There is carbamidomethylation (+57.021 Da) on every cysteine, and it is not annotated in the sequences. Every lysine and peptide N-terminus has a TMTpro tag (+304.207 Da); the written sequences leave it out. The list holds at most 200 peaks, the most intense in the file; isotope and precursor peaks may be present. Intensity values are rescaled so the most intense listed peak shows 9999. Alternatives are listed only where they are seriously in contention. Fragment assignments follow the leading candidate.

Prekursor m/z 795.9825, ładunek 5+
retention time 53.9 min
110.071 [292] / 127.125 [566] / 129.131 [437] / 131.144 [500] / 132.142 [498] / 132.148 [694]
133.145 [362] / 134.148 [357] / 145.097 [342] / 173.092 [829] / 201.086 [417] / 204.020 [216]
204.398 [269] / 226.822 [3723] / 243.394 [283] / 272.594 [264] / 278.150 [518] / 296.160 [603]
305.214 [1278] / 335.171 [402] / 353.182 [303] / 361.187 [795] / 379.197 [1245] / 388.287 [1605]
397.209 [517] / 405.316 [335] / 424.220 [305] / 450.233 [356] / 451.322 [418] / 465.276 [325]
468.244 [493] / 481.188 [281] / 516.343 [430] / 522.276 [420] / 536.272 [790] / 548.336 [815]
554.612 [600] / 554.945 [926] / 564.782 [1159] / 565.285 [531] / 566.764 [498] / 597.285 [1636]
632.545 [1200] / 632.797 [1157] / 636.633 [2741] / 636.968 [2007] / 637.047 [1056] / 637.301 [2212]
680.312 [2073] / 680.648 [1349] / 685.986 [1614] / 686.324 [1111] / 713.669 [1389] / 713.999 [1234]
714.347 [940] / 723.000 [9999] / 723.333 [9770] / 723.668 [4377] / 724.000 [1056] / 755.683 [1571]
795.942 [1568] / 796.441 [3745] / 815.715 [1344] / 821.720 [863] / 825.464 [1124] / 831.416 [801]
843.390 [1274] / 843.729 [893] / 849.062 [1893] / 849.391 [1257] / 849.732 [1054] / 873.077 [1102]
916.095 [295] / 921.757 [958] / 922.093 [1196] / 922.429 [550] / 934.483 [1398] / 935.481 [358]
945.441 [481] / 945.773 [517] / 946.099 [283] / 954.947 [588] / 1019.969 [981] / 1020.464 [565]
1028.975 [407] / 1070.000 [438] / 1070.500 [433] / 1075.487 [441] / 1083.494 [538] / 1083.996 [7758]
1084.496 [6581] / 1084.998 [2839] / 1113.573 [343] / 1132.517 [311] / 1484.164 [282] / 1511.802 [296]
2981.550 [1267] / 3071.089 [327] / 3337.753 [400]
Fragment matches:
y5+ 825.46
b7+ 934.48
b8++ +H 536.27
b9++ +G 564.78
b12++ +PTT 714.35
b14++ +PH 831.42
b14+++ 554.61
b16+++ +MD 636.63
b17++ +M 1019.97
b17+++ 680.31
b18++ +Q 1084.00
b18+++ 723.00
b19++ +P 1132.52
b24+++ 921.76
b25+++ +A 945.44
b18-NH3++ 1075.49
internal TA-CO 145.10
internal TA 173.09
internal AE 201.09
internal PPT-H2O 278.15
internal PPT 296.16
internal PTTP 397.21
internal QPPT 424.22
internal PPTTA 468.24
internal PHMD 481.19
internal DK 548.34
internal PPTTAE 597.29
immonium H 110.07
cleaved tag 305.21
reporter 127.13
reporter 129.13
reporter 131.14
reporter 132.14
reporter 132.15
reporter 133.15
reporter 134.15
b14+++ iso1 554.95
b9++ iso1 565.29
b16+++ iso1 636.97
b16+++ iso2 637.30
b17+++ iso1 680.65
b18+++ iso1 723.33
b18+++ iso2 723.67
b18+++ iso3 724.00
b24+++ iso1 922.09
b24+++ iso2 922.43
b7+ iso1 935.48
b25+++ iso1 945.77
b25+++ iso2 946.10
b17++ iso1 1020.46
b18++ iso1 1084.50
b18++ iso2 1085.00
Candidates, best first:
1. SAAAVDDHGPTTPHMDMQPPTTAEASTEDKTAS (probable)
Mods: only the fixed ones | Formula: C153[13C]14H265N41[15N]4O62S2 | Calculated mass: 3974.8759 Da | Precursor mass error: +0.0 ppm | Intensity explained: 65% | Cleavages seen: 12 of 32 | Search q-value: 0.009 | Protein's organism: Bdellovibrio bacteriovorus | Observed mass: 3974.876 Da | Order taken from the database: S1-D7, P10-T12, P13-H14, M15-D16, P20-E24, S26-E28, D29-S33

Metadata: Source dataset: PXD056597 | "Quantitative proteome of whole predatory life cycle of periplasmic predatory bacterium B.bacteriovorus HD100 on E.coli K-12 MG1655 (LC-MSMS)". Sample source (organism): Bdellovibrio bacteriovorus HD100. The sample: strain: HD100 and K-12 MG1655; material: cell pellet; genotype: wild type; medium: Ca/HEPES buffer. Digest: trypsin. The measurements were made on Orbitrap Fusion Lumos.